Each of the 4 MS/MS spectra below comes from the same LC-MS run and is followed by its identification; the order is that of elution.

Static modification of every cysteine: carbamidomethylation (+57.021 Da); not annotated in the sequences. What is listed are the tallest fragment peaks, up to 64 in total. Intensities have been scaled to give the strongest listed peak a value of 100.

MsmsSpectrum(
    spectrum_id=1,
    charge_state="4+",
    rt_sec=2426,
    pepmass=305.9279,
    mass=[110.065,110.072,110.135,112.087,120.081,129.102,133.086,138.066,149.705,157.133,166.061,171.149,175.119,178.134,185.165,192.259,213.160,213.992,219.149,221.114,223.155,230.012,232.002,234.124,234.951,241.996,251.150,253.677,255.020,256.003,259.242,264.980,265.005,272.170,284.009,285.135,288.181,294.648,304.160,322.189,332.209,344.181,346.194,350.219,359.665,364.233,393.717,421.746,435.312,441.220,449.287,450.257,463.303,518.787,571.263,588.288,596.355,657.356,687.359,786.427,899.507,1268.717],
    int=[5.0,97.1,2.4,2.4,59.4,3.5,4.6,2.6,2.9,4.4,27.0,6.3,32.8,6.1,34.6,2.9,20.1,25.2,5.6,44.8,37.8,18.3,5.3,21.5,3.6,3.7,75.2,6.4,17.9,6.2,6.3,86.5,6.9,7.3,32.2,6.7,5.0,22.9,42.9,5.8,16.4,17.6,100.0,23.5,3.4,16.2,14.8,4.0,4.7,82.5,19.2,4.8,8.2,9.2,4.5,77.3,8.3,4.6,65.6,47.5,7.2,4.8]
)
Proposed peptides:
1. AIHLVVFHER, probability 0.99
Cleavages seen: 8 of 9
Peak labels: 175.119: y1+ | 304.160: y2+ | 441.220: y3+ | 221.114: y3++ | 588.288: y4+ | 294.648: y4++ | 687.359: y5+ | 344.181: y5++ | 786.427: y6+ | 393.717: y6++ | 899.507: y7+ | 450.257: y7++ | 518.787: y8++ | 346.194: y8+++ | 322.189: b3+ | 571.263: y4-NH3+ | 157.133: a2+ | 185.165: int(LV-CO) | 213.160: int(LV) | 223.155: int(IH-CO) | 251.150: int(IH) | 285.135: int(FH) | 350.219: int(HLV) | 364.233: int(IHL) | 449.287: int(HLVV) | 463.303: int(IHLV) | 110.072: imm H | 112.087: imm R-NH3 | 120.081: imm F

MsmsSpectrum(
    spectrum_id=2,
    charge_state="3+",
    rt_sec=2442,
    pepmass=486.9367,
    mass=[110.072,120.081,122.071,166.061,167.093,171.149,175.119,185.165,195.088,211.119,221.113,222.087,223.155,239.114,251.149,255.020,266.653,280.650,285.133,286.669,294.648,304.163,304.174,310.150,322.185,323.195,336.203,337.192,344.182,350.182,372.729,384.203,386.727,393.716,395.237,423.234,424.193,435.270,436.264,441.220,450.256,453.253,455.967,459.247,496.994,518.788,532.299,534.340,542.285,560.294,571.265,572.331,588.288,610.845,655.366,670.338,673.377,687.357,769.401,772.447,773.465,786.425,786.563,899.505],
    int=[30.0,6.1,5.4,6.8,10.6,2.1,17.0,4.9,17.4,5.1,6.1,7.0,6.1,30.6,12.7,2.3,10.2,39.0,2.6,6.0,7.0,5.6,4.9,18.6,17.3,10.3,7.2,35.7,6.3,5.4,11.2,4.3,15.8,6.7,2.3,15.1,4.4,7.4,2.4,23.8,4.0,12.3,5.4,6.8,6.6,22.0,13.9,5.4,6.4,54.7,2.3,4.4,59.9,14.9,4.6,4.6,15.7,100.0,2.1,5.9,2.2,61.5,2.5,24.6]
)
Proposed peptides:
1. THAIHLVVFHER, probability 0.99
Cleavages seen: 11 of 11
Peak labels: 175.119: y1+ | 304.163: y2+ | 441.220: y3+ | 221.113: y3++ | 588.288: y4+ | 294.648: y4++ | 687.357: y5+ | 344.182: y5++ | 786.425: y6+ | 393.716: y6++ | 899.505: y7+ | 450.256: y7++ | 518.788: y8++ | 610.845: y10++ | 453.253: y11+++ | 239.114: b2+ | 310.150: b3+ | 423.234: b4+ | 560.294: b5+ | 280.650: b5++ | 673.377: b6+ | 337.192: b6++ | 772.447: b7+ | 386.727: b7++ | 436.264: b8++ | 424.193: y3-NH3+ | 571.265: y4-NH3+ | 769.401: y6-NH3+ | 542.285: b5-H2O+ | 655.366: b6-H2O+ | 211.119: a2+ | 395.237: a4+ | 532.299: a5+ | 223.155: int(IH-CO) | 251.149: int(IH) | 285.133: int(FH) | 322.185: int(HAI) | 384.203: int(VFH) | 435.270: int(AIHL) | 459.247: int(HAIH) | 110.072: imm H | 120.081: imm F

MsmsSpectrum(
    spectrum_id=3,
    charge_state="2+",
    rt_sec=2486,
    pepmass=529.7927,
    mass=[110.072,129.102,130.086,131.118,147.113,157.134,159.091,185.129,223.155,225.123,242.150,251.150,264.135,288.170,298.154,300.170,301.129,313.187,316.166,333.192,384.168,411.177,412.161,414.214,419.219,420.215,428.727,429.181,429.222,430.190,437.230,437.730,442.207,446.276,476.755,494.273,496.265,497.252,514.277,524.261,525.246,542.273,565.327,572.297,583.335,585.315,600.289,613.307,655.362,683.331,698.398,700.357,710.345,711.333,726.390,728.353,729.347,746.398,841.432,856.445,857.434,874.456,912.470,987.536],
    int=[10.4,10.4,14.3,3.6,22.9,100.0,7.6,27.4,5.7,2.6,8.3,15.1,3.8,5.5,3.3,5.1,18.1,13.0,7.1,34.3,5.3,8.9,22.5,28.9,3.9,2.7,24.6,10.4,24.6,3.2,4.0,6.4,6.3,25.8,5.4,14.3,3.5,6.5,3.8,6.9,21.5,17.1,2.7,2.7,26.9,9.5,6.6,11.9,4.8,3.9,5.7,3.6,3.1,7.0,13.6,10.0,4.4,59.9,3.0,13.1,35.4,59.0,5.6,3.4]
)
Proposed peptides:
1. ALQYHLWK, probability 0.99
Cleavages seen: 7 of 7
Peak labels: 147.113: y1+ | 333.192: y2+ | 446.276: y3+ | 583.335: y4+ | 746.398: y5+ | 874.456: y6+ | 437.730: y6++ | 987.536: y7+ | 494.273: y7++ | 185.129: b2+ | 313.187: b3+ | 613.307: b5+ | 726.390: b6+ | 912.470: b7+ | 129.102: y1-H2O+ | 130.086: y1-NH3+ | 316.166: y2-NH3+ | 565.327: y4-H2O+ | 857.434: y6-NH3+ | 429.222: y6-NH3++ | 298.154: b5-H2O++ | 157.134: a2+ | 585.315: a5+ | 698.398: a6+ | 223.155: int(HL-CO) | 242.150: int(LQ) | 251.150: int(HL) | 300.170: int(LW) | 301.129: int(YH) | 414.214: int(YHL) | 437.230: int(HLW) | 542.273: int(LQYH) | 600.289: int(YHLW) | 110.072: imm H | 159.091: imm W

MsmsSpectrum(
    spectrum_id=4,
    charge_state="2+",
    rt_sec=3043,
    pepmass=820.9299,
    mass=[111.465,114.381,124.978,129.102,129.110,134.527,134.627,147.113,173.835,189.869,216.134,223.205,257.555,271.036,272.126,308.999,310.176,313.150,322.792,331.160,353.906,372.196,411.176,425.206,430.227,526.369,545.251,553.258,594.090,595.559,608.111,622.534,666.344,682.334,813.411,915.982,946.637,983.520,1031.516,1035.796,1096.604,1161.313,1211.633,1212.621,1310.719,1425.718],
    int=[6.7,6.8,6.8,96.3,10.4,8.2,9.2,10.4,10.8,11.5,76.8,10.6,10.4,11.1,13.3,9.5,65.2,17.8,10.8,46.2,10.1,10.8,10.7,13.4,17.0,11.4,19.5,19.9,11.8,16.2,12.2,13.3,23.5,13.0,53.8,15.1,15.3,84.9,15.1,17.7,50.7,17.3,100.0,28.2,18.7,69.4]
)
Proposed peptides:
1. SKDVDLGIFIQDYK, probability 0.99
Cleavages seen: 11 of 13
Peak labels: 147.113: y1+ | 310.176: y2+ | 425.206: y3+ | 553.258: y4+ | 666.344: y5+ | 813.411: y6+ | 983.520: y8+ | 1096.604: y9+ | 1211.633: y10+ | 1425.718: y12+ | 216.134: b2+ | 331.160: b3+ | 430.227: b4+ | 545.251: b5+ | 129.102: y1-H2O+ | 313.150: b3-H2O+

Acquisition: The analysed material came from Homo sapiens. Spectra were acquired by HCD fragmentation.